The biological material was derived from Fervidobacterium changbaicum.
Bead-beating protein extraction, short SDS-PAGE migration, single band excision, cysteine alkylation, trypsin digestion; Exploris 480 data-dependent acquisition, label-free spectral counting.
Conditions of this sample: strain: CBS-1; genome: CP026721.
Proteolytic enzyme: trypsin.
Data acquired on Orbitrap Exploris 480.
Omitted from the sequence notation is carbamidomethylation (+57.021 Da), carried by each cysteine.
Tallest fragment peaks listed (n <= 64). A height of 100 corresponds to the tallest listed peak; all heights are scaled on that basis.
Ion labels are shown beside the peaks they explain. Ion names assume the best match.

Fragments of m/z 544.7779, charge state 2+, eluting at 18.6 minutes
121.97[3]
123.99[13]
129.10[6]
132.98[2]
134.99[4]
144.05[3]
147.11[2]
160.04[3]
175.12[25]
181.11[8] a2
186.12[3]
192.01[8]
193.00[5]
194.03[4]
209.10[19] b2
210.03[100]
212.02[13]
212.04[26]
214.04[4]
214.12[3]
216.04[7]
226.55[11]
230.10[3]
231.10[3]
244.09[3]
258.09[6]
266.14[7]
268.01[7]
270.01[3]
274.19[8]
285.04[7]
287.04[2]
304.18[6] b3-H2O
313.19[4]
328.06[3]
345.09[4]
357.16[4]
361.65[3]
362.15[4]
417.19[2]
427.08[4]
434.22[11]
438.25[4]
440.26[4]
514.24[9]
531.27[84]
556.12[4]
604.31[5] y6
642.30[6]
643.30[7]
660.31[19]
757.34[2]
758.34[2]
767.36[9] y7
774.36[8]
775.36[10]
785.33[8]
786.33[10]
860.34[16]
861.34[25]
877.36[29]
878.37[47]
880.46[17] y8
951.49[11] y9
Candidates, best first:
1) HALYGEATRA	80%
Measured neutral mass: 1087.541 Da